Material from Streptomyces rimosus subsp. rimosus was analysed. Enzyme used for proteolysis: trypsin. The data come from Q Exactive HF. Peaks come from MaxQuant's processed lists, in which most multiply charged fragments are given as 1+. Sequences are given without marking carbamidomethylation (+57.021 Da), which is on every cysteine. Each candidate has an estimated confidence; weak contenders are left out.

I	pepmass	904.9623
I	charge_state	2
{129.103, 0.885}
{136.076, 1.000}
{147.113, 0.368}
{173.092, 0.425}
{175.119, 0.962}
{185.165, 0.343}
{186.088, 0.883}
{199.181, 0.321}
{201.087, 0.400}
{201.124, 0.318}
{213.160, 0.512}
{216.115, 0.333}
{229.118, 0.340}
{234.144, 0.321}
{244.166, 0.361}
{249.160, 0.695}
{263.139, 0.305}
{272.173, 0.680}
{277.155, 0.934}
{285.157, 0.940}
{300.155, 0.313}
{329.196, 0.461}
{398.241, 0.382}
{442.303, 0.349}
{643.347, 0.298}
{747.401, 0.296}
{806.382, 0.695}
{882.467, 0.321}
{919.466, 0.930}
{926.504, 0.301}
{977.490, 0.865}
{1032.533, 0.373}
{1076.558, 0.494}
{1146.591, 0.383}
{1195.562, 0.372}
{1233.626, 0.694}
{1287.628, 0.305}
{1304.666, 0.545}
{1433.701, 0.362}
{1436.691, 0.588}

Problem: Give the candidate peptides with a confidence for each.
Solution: LYVEASNLLCTDAALR
Certainty: high, 99%
Other contenders: none close

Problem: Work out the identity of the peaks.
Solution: y(1) 175.119; y(7) 806.382; y(8) 919.466; y(10) 1146.591; y(11) 1233.626; y(12) 1304.666; y(13) 1433.701; b(2) 277.155; y(12)-NH3 1287.628; a(2) 249.160; internal VEA 300.155; imm(Y) 136.076

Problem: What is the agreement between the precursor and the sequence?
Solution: The computed m/z is 904.9642; the error is therefore -2.1 ppm.

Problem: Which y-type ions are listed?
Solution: y1, y7, y8, y10, y11, y12 and y13.

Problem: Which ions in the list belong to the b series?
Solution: b2.